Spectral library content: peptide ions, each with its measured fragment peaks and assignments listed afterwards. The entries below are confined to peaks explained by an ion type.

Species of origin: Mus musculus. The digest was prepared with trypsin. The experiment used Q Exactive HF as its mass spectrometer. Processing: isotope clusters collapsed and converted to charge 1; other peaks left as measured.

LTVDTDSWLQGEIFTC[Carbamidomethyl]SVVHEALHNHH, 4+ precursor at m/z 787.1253
300.154 <21> = int GEI
315.130 <22> = int QGE
407.180 <30> = y3
429.235 <19> = b4
544.238 <34> = y4
657.328 <17> = y5
728.355 <32> = y6
840.390 <17> = y7-NH3
857.396 <27> = y7
900.414 <34> = b8-H2O
900.934 <27> = y15²⁺
918.419 <26> = b8
977.446 <21> = y8-NH3
978.442 <24> = y8-NH3 isotope
993.964 <18> = y17²⁺
994.456 <100> = y8
1013.497 <37> = b9-H2O
1093.529 <63> = y9
1242.586 <52> = y21-NH3²⁺
1540.703 <51> = y13
1687.767 <78> = y14
2097.949 <47> = y18-NH3
Est. probability: 99%

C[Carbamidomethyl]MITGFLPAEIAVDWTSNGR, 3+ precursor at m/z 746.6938
159.091 <42> = Imm-W
175.119 <40> = y1
264.083 <18> = a2
292.076 <27> = b2
298.141 <76> = int PAE
346.182 <17> = y3
411.222 <27> = int LPAE
433.216 <29> = y4
534.263 <40> = y5
551.259 <18> = y10-NH3²⁺
710.299 <48> = b6
720.340 <100> = y6
805.370 <23> = b7-H2O
823.382 <52> = b7
835.360 <94> = y7
934.430 <36> = y8
1005.479 <52> = y9
Est. probability: 99%

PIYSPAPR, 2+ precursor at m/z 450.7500
70.065 <100> = Imm-P
86.096 <9> = Imm-L/I
136.075 <3> = Imm-Y
141.102 <6> = int PA-CO
158.092 <1> = y1-NH3
169.097 <5> = int PA
175.119 <4> = y1
183.149 <42> = a2
211.143 <12> = b2
255.144 <5> = y2-NH3
272.170 <2> = y2
423.233 <1> = y4-NH3
440.260 <7> = y4
527.292 <6> = y5
690.355 <11> = y6
Est. probability: 99%

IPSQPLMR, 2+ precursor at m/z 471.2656
70.065 <100> = Imm-P
84.044 <7> = Imm-Q-NH3
86.096 <63> = Imm-L/I
101.071 <25> = Imm-Q
157.097 <11> = int PS-CO
167.081 <5> = int PS-H2O
175.119 <11> = y1
183.150 <10> = a2
185.092 <12> = int PS
211.144 <11> = b2
216.098 <4> = int SQ
295.138 <18> = int PSQ-H2O
313.151 <8> = int PSQ
499.267 <5> = y4-NH3
516.296 <61> = y4
644.349 <9> = y5
731.385 <26> = y6
828.436 <35> = y7
Est. probability: 99%

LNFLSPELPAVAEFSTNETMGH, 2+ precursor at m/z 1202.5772
169.096 <13> = int PA
173.127 <7> = int LS-CO
183.112 <8> = int LS-H2O
199.107 <13> = int PE-CO
201.122 <14> = int LS
211.107 <13> = b2-NH3
211.141 <5> = int LP
213.098 <13> = y2
227.102 <46> = int PE
228.134 <100> = b2
233.164 <7> = int FL-CO
234.123 <13> = int NF-CO
261.158 <9> = int FL
262.118 <25> = int NF
268.164 <10> = int PAV
314.134 <19> = int SPE
330.180 <20> = int FLS-H2O
340.187 <34> = int PEL
344.137 <6> = y3
348.191 <15> = int FLS
357.188 <6> = b3-H2O
375.202 <76> = b3
445.185 <10> = y4
462.232 <12> = int NFLS
468.245 <8> = int PAVAE
557.309 <5> = b5-H2O
575.320 <6> = b5
615.314 <6> = int PAVAEF
789.318 <8> = y7
876.355 <20> = y8
1023.422 <16> = y9
1152.455 <11> = y10
1223.498 <32> = y11
1472.647 <7> = y14-H2O
1473.626 <7> = y14-NH3
1490.651 <80> = y14
1829.819 <19> = y17
Est. probability: 95%